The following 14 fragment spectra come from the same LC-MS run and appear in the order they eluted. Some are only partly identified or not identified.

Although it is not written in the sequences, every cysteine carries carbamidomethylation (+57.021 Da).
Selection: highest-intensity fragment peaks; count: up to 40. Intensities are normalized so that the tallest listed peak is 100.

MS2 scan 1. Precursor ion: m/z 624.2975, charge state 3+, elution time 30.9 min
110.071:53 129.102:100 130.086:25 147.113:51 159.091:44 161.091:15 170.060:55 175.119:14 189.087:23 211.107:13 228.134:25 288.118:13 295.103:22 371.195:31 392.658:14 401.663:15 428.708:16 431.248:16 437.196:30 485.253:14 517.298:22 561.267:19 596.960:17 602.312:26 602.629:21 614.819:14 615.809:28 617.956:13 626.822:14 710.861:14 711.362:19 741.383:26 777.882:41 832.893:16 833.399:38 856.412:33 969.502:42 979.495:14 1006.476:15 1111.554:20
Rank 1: STNM[Oxidation]HNTVLDSHEQLK at M+1
Confidence: high
Also possible: none close
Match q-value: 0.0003
What each peak is:
110.071 53 H immonium
129.102 100 y1-H2O+
130.086 25 y1-NH3+
147.113 51 y1+
159.091 44 none
161.091 15 a2+
170.060 55 none
175.119 14 none
189.087 23 b2+
211.107 13 none
228.134 25 none
288.118 13 none
295.103 22 none
371.195 31 y6++
392.658 14 b7-H2O++
401.663 15 b7++
428.708 16 y7++
431.248 16 none
437.196 30 none
485.253 14 y8++
517.298 22 y4+
561.267 19 y14+++
596.960 17 none
602.312 26 none
602.629 21 precursor-CH4SO+++
614.819 14 none
615.809 28 none
617.956 13 precursor-H2O+++
626.822 14 none
710.861 14 y12++
711.362 19 y12++ 13C
741.383 26 y6+
777.882 41 none
832.893 16 y14-NH3++
833.399 38 y14-NH3++ 13C
856.412 33 y7+
969.502 42 y8+
979.495 14 none
1006.476 15 none
1111.554 20 none

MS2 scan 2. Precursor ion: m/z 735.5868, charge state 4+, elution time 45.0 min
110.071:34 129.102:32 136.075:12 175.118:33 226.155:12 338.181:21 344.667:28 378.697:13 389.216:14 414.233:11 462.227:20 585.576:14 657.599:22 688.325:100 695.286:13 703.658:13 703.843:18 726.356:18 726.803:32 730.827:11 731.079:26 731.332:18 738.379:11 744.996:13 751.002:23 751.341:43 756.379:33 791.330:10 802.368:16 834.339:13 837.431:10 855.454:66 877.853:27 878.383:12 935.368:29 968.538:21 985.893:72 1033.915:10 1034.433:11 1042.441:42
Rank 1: KPSLENSVITDSSQHCTDHNPETADR at M+1
Confidence: fairly high
Also possible: none close
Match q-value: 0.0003
What each peak is:
110.071 34 H immonium
129.102 32 none
136.075 12 none
175.118 33 y1+
226.155 12 b2+
338.181 21 none
344.667 28 y6++
378.697 13 b7++
389.216 14 none
414.233 11 NSVI internal
462.227 20 y4+
585.576 14 y15+++
657.599 22 y17+++
688.325 100 y6+
695.286 13 y18+++
703.658 13 none
703.843 18 none
726.356 18 none
726.803 32 y12++
730.827 11 precursor-H2O++++
731.079 26 precursor-NH3++++
731.332 18 precursor-NH3++++ 13C
738.379 11 b7-H2O+
744.996 13 none
751.002 23 b20+++
751.341 43 b20+++ 13C
756.379 33 b7+
791.330 10 none
802.368 16 y7+
834.339 13 y14++
837.431 10 b8-H2O+
855.454 66 b8+
877.853 27 y15++
878.383 12 none
935.368 29 y16++
968.538 21 b9+
985.893 72 y17++
1033.915 10 y18-NH3++
1034.433 11 none
1042.441 42 y18++

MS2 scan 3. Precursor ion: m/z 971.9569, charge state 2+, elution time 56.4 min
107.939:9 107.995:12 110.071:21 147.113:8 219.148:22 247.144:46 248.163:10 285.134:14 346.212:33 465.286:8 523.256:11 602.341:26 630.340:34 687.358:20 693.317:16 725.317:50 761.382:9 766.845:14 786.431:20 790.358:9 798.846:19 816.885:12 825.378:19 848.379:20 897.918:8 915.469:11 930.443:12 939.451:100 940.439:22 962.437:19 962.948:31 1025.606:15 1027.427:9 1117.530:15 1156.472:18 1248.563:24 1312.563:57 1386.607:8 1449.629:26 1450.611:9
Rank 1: FVVFHGVESDSGASM[Oxidation]QTK at M+1
Confidence: high
Also possible: none close
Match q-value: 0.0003
What each peak is:
107.939 9 none
107.995 12 none
110.071 21 H immonium
147.113 8 y1+
219.148 22 a2+
247.144 46 b2+
248.163 10 y2+
285.134 14 FH internal
346.212 33 b3+
465.286 8 none
523.256 11 y4+
602.341 26 a5+
630.340 34 b5+
687.358 20 b6+
693.317 16 y14-CH4SO++
725.317 50 y14++
761.382 9 y8-CH4SO+
766.845 14 none
786.431 20 b7+
790.358 9 none
798.846 19 y15++
816.885 12 none
825.378 19 y8+
848.379 20 y16++
897.918 8 y17++
915.469 11 b8+
930.443 12 none
939.451 100 precursor-CH4SO++
940.439 22 none
962.437 19 precursor-H2O++
962.948 31 precursor-NH3++
1025.606 15 none
1027.427 9 y10+
1117.530 15 b10+
1156.472 18 y11+
1248.563 24 y13-CH4SO+
1312.563 57 y13+
1386.607 8 none
1449.629 26 y14+
1450.611 9 none

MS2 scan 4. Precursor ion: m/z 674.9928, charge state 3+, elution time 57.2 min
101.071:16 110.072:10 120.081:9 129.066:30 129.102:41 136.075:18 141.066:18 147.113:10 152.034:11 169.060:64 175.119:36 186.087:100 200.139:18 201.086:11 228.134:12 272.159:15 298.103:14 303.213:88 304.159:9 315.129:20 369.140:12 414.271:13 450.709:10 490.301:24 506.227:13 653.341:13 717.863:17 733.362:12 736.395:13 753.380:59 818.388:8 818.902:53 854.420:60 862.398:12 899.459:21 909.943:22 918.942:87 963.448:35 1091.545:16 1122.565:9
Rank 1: GQEAMAETLKTEEWDKR at M+1
Confidence: high
Also possible: none close
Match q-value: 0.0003
What each peak is:
101.071 16 Q immonium
110.072 10 none
120.081 9 none
129.066 30 none
129.102 41 none
136.075 18 none
141.066 18 none
147.113 10 none
152.034 11 none
169.060 64 b2-NH3+
175.119 36 y1+
186.087 100 b2+
200.139 18 none
201.086 11 EA internal
228.134 12 none
272.159 15 none
298.103 14 b3-NH3+
303.213 88 y2+
304.159 9 none
315.129 20 b3+
369.140 12 b4-NH3+
414.271 13 none
450.709 10 none
490.301 24 none
506.227 13 none
653.341 13 y10++
717.863 17 y11++
733.362 12 y5+
736.395 13 none
753.380 59 y12++
818.388 8 none
818.902 53 y13++
854.420 60 y14++
862.398 12 y6+
899.459 21 none
909.943 22 y15-H2O++
918.942 87 y15++
963.448 35 y7+
1091.545 16 y8+
1122.565 9 none

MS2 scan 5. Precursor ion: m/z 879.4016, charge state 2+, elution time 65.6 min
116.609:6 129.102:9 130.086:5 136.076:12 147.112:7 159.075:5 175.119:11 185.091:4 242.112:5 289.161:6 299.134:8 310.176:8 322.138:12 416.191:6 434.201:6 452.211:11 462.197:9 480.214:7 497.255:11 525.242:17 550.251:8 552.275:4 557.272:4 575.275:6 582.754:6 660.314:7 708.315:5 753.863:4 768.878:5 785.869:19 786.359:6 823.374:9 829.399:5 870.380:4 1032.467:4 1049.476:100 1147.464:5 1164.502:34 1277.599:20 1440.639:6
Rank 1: GTTGYLDPEYYAHNR at M+1
Confidence: high
Also possible: none close
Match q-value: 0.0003
What each peak is:
116.609 6 none
129.102 9 none
130.086 5 none
136.076 12 Y immonium
147.112 7 none
159.075 5 b2+
175.119 11 y1+
185.091 4 none
242.112 5 b3-H2O+
289.161 6 y2+
299.134 8 b4-H2O+
310.176 8 none
322.138 12 TGY internal
416.191 6 none
434.201 6 none
452.211 11 a5+
462.197 9 b5-H2O+
480.214 7 b5+
497.255 11 y4+
525.242 17 y8++
550.251 8 none
552.275 4 none
557.272 4 none
575.275 6 b6-H2O+
582.754 6 y9++
660.314 7 y5+
708.315 5 b7+
753.863 4 none
768.878 5 none
785.869 19 none
786.359 6 none
823.374 9 y6+
829.399 5 none
870.380 4 precursor-NH3++
1032.467 4 none
1049.476 100 y8+
1147.464 5 y9-NH3+
1164.502 34 y9+
1277.599 20 y10+
1440.639 6 y11+

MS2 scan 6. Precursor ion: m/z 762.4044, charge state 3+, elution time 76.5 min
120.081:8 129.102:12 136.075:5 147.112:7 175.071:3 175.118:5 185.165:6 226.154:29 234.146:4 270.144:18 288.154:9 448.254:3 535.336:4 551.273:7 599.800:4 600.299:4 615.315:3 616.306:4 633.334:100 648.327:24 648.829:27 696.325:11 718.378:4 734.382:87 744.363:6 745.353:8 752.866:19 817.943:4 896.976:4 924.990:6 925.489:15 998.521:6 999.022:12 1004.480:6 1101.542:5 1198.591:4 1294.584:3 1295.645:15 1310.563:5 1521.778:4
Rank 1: SSIFGSALPKPPPPAEVSASESK at M+2
Confidence: fairly high
Also possible: none close
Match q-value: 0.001
What each peak is:
120.081 8 F immonium
129.102 12 y1-H2O+
136.075 5 none
147.112 7 y1+
175.071 3 b2+
175.118 5 none
185.165 6 none
226.154 29 none
234.146 4 y2+
270.144 18 b3-H2O+
288.154 9 b3+
448.254 3 none
535.336 4 none
551.273 7 y11++
599.800 4 y12++
600.299 4 y12++ 13C
615.315 3 none
616.306 4 none
633.334 100 none
648.327 24 y13++
648.829 27 y13++ 13C
696.325 11 none
718.378 4 none
734.382 87 none
744.363 6 none
745.353 8 none
752.866 19 none
817.943 4 none
896.976 4 none
924.990 6 y19++
925.489 15 y19++ 13C
998.521 6 y20++
999.022 12 y20++ 13C
1004.480 6 y10+
1101.542 5 y11+
1198.591 4 y12+
1294.584 3 none
1295.645 15 y13+
1310.563 5 none
1521.778 4 none

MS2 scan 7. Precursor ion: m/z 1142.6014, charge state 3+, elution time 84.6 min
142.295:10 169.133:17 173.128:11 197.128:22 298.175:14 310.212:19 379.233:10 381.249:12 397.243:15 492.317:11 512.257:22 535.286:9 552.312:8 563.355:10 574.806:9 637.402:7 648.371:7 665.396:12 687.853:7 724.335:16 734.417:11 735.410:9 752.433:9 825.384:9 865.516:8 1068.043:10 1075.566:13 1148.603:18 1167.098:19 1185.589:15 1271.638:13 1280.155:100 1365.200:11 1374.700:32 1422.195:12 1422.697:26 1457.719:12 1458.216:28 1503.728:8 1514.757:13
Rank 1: SLPVLANGIPEPTPIHNAVEPEPILTPDHEAR at M+2
Confidence: fairly high
Also possible: none close
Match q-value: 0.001
What each peak is:
142.295 10 none
169.133 17 PV-CO internal
173.128 11 a2+
197.128 22 PV internal
298.175 14 b3+
310.212 19 LPV internal
379.233 10 b4-H2O+
381.249 12 PVLA internal
397.243 15 b4+
492.317 11 b5-H2O+
512.257 22 y4+
535.286 9 none
552.312 8 PVLANG internal
563.355 10 b6-H2O+
574.806 9 y10++
637.402 7 none
648.371 7 none
665.396 12 none
687.853 7 y12++
724.335 16 y6+
734.417 11 b8-H2O+
735.410 9 b8-NH3+
752.433 9 b8+
825.384 9 y7+
865.516 8 b9+
1068.043 10 y19++
1075.566 13 none
1148.603 18 y10+
1167.098 19 y21++
1185.589 15 none
1271.638 13 y23-NH3++
1280.155 100 y23++
1365.200 11 y25++
1374.700 32 y12+
1422.195 12 none
1422.697 26 none
1457.719 12 none
1458.216 28 none
1503.728 8 y13+
1514.757 13 none

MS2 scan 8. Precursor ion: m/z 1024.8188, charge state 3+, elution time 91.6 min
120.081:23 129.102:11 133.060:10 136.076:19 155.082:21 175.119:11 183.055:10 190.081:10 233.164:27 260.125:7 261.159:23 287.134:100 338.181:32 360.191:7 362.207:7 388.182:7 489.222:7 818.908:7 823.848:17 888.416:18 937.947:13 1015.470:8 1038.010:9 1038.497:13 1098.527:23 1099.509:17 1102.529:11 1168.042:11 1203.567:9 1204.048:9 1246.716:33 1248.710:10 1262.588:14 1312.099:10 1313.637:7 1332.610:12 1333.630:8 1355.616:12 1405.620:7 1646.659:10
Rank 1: LFTSTDAMESLVLDQSPHPFLSNSDYR at M+2
Confidence: fairly high
Also possible: none close
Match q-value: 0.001
What each peak is:
120.081 23 F immonium
129.102 11 none
133.060 10 none
136.076 19 Y immonium
155.082 21 none
175.119 11 y1+
183.055 10 none
190.081 10 none
233.164 27 a2+
260.125 7 none
261.159 23 b2+
287.134 100 none
338.181 32 y2+
360.191 7 none
362.207 7 b3+
388.182 7 none
489.222 7 none
818.908 7 none
823.848 17 none
888.416 18 y15++
937.947 13 y16++
1015.470 8 none
1038.010 9 y18++
1038.497 13 none
1098.527 23 y9+
1099.509 17 none
1102.529 11 y19++
1168.042 11 y20++
1203.567 9 y21++
1204.048 9 none
1246.716 33 none
1248.710 10 none
1262.588 14 none
1312.099 10 none
1313.637 7 none
1332.610 12 none
1333.630 8 none
1355.616 12 none
1405.620 7 none
1646.659 10 none

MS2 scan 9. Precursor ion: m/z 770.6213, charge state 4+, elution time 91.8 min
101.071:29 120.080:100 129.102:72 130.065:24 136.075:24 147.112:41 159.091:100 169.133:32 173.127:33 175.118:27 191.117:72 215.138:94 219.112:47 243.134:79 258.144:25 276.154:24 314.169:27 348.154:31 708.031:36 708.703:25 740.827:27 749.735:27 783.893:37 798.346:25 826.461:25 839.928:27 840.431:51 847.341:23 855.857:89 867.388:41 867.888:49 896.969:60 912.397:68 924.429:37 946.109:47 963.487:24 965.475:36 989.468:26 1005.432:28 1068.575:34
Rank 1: IEAALKEALEWLDDNQNAEKDEFEEK at M+2
Confidence: fairly high
Also possible: none close
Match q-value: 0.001
What each peak is:
101.071 29 Q immonium
120.080 100 F immonium
129.102 72 y1-H2O+
130.065 24 none
136.075 24 none
147.112 41 y1+
159.091 100 W immonium
169.133 32 none
173.127 33 none
175.118 27 none
191.117 72 none
215.138 94 a2+
219.112 47 none
243.134 79 b2+
258.144 25 y2-H2O+
276.154 24 y2+
314.169 27 b3+
348.154 31 none
708.031 36 none
708.703 25 none
740.827 27 y12++
749.735 27 none
783.893 37 none
798.346 25 y13++
826.461 25 b8+
839.928 27 none
840.431 51 none
847.341 23 y14-NH3++
855.857 89 y14++
867.388 41 none
867.888 49 none
896.969 60 none
912.397 68 y15++
924.429 37 y7+
946.109 47 none
963.487 24 none
965.475 36 none
989.468 26 none
1005.432 28 y16++
1068.575 34 b10+

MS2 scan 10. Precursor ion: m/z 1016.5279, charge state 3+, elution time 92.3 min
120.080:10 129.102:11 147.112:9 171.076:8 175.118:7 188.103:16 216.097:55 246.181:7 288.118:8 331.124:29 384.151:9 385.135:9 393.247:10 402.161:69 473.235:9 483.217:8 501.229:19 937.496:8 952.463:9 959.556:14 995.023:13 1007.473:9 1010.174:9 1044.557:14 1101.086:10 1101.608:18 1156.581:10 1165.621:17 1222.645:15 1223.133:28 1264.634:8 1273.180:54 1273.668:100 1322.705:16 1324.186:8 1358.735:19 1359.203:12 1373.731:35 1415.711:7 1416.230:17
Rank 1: NTDAVTDQLVDILHHPSTEPGALEVFVK at M+2
Confidence: fairly high
Also possible: none close
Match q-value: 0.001
What each peak is:
120.080 10 F immonium
129.102 11 y1-H2O+
147.112 9 y1+
171.076 8 none
175.118 7 none
188.103 16 a2+
216.097 55 b2+
246.181 7 y2+
288.118 8 TDA internal
331.124 29 b3+
384.151 9 b4-H2O+
385.135 9 b4-NH3+
393.247 10 y3+
402.161 69 b4+
473.235 9 a5+
483.217 8 b5-H2O+
501.229 19 b5+
937.496 8 y17++
952.463 9 none
959.556 14 y9+
995.023 13 y18++
1007.473 9 none
1010.174 9 precursor-NH3+++
1044.557 14 y19++
1101.086 10 y20++
1101.608 18 none
1156.581 10 none
1165.621 17 none
1222.645 15 y22++
1223.133 28 none
1264.634 8 y23-NH3++
1273.180 54 y23++
1273.668 100 none
1322.705 16 y24++
1324.186 8 none
1358.735 19 none
1359.203 12 none
1373.731 35 y13+
1415.711 7 y26++
1416.230 17 none

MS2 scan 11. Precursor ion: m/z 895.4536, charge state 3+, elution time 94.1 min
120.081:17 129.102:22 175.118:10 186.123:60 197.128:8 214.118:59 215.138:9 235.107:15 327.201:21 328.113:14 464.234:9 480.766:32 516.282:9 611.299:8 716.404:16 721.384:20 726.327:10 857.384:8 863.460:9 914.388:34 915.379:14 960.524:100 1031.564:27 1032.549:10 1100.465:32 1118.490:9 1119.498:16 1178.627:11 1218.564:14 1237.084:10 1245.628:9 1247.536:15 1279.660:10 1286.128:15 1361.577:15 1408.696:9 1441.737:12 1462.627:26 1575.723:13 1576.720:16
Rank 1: IPDDFTDETLKETFAPFGNVISAR at M+1
Confidence: fairly high
Also possible: none close
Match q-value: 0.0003
What each peak is:
120.081 17 F immonium
129.102 22 none
175.118 10 y1+
186.123 60 none
197.128 8 none
214.118 59 none
215.138 9 none
235.107 15 none
327.201 21 NVI internal
328.113 14 PDD internal
464.234 9 none
480.766 32 y9++
516.282 9 y10++
611.299 8 none
716.404 16 y7+
721.384 20 none
726.327 10 none
857.384 8 none
863.460 9 y8+
914.388 34 none
915.379 14 b8-H2O+
960.524 100 y9+
1031.564 27 y10+
1032.549 10 none
1100.465 32 none
1118.490 9 none
1119.498 16 none
1178.627 11 y11+
1218.564 14 none
1237.084 10 y22++
1245.628 9 none
1247.536 15 none
1279.660 10 y12+
1286.128 15 none
1361.577 15 none
1408.696 9 y13+
1441.737 12 none
1462.627 26 none
1575.723 13 none
1576.720 16 none

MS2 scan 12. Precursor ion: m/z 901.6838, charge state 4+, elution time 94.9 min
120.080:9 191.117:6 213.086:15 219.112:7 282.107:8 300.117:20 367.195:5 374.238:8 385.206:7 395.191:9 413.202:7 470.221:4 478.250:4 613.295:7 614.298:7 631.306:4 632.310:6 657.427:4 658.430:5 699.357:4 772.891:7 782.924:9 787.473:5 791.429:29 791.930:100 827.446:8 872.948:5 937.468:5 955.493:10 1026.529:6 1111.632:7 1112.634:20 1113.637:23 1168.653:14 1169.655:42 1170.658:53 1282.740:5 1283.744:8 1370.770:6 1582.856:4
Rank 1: QDDQQKAPEIDMSELESLFSNAVAPSAGGDKPAR at M+2
Confidence: low
Also possible: none close
What each peak is:
120.080 9 F immonium
191.117 6 none
213.086 15 none
219.112 7 none
282.107 8 none
300.117 20 none
367.195 5 none
374.238 8 none
385.206 7 none
395.191 9 none
413.202 7 none
470.221 4 none
478.250 4 y10++
613.295 7 none
614.298 7 none
631.306 4 none
632.310 6 none
657.427 4 none
658.430 5 none
699.357 4 y15++
772.891 7 y16++
782.924 9 none
787.473 5 none
791.429 29 none
791.930 100 none
827.446 8 none
872.948 5 y18++
937.468 5 y19++
955.493 10 y10+
1026.529 6 y11+
1111.632 7 none
1112.634 20 none
1113.637 23 none
1168.653 14 none
1169.655 42 none
1170.658 53 none
1282.740 5 none
1283.744 8 none
1370.770 6 none
1582.856 4 none

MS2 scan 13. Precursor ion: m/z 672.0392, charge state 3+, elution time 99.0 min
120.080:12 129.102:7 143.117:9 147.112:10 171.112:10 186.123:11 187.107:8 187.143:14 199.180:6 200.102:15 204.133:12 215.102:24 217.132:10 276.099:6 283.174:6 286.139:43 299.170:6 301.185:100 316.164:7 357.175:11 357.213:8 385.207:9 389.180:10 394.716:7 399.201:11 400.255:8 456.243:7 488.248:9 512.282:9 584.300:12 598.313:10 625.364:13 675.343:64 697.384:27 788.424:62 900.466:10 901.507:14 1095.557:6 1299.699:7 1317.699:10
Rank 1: VDAVAQLPFATIIGW[Dioxidation]VPGK
Confidence: fairly high
Also possible: none close
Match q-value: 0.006
What each peak is:
120.080 12 F immonium
129.102 7 y1-H2O+
143.117 9 AV-CO internal
147.112 10 y1+
171.112 10 AV internal
186.123 11 y2-H2O+
187.107 8 a2+
187.143 14 none
199.180 6 none
200.102 15 AQ internal
204.133 12 y2+
215.102 24 b2+
217.132 10 none
276.099 6 GW[Dioxidation] internal
283.174 6 y3-H2O+
286.139 43 b3+
299.170 6 VAQ internal
301.185 100 y3+
316.164 7 PFA internal
357.175 11 DAVA internal
357.213 8 a4+
385.207 9 b4+
389.180 10 IGW[Dioxidation] internal
394.716 7 y7++
399.201 11 none
400.255 8 y4+
456.243 7 b5+
488.248 9 IGW[Dioxidation]V internal
512.282 9 none
584.300 12 b6+
598.313 10 none
625.364 13 none
675.343 64 y6+
697.384 27 b7+
788.424 62 y7+
900.466 10 none
901.507 14 y8+
1095.557 6 none
1299.699 7 y12-H2O+
1317.699 10 none

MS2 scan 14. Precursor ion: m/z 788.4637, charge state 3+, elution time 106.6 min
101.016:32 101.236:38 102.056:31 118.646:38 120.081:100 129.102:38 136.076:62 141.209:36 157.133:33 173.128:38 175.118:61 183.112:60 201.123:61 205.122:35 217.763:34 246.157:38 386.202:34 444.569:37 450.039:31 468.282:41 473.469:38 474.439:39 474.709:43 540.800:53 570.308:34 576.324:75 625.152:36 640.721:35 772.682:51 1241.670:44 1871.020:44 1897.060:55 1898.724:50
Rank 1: TTVVVAHRLSTIRN[Deamidated]ADIIGVVK
Confidence: low
Also possible: MHSRILALFRPGSSRPLRLR (very low)
What each peak is for the leading candidate:
101.016 32 none
101.236 38 none
102.056 31 none
118.646 38 none
120.081 100 none
129.102 38 y1-H2O+
136.076 62 none
141.209 36 none
157.133 33 none
173.128 38 y3++
175.118 61 none
183.112 60 none
201.123 61 none
205.122 35 none
217.763 34 none
246.157 38 none
386.202 34 none
444.569 37 none
450.039 31 none
468.282 41 none
473.469 38 none
474.439 39 none
474.709 43 none
540.800 53 none
570.308 34 none
576.324 75 none
625.152 36 none
640.721 35 none
772.682 51 none
1241.670 44 none
1871.020 44 none
1897.060 55 none
1898.724 50 none

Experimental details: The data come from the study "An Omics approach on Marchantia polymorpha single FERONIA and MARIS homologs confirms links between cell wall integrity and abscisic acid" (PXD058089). The material is from Marchantia polymorpha. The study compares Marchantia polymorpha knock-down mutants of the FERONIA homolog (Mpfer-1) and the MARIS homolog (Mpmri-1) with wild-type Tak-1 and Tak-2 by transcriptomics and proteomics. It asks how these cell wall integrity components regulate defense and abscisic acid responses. The protease used was trypsin. Spectra were recorded on Q Exactive Plus using HCD fragmentation.